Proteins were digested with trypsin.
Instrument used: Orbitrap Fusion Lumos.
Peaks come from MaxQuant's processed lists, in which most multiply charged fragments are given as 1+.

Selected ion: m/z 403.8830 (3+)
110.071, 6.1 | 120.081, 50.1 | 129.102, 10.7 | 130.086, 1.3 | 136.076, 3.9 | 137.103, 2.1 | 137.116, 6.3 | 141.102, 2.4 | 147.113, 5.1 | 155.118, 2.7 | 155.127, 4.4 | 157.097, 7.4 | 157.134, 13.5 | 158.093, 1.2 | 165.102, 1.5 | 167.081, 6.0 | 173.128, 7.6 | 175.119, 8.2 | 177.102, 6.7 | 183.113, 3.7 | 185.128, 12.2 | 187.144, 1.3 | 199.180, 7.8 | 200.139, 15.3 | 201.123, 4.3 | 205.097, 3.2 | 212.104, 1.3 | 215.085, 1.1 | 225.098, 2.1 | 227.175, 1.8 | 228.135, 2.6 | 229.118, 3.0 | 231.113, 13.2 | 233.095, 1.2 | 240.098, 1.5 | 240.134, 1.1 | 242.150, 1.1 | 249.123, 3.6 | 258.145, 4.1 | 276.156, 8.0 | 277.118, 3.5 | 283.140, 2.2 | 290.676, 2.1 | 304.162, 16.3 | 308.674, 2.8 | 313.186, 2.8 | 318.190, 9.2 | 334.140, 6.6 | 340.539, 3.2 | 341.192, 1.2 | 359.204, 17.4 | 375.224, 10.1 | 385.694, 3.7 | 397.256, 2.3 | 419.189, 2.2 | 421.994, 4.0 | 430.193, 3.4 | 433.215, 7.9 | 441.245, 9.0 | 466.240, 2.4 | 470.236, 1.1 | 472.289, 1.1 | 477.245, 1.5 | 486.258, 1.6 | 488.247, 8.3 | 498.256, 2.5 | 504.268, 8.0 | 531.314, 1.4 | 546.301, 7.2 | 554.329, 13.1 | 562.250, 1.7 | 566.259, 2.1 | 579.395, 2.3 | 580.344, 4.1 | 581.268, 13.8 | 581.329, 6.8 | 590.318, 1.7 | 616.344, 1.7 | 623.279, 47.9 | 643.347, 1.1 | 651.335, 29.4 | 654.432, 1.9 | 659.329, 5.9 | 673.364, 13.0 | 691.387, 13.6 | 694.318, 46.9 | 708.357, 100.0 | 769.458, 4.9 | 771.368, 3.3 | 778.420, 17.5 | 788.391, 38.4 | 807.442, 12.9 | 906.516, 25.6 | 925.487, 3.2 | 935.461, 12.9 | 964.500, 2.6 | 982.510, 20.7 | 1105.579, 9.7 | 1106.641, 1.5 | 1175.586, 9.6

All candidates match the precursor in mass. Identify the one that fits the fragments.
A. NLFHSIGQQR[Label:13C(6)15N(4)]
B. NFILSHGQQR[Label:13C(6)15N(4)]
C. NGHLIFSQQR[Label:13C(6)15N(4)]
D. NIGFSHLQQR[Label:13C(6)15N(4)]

D; NIGFSHLQQR[Label:13C(6)15N(4)].

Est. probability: 99%
Peaks accounted for: 110.07: imm H | 120.08: imm F | 157.10: y2++ | 185.13: y1 | 200.14: a2 | 228.14: b2 | 313.19: y2 | 441.25: y3 | 466.24: int(SHLQ) | 554.33: y4 | 691.39: y5 | 778.42: y6 | 925.49: y7 | 964.50: y8-H2O | 982.51: y8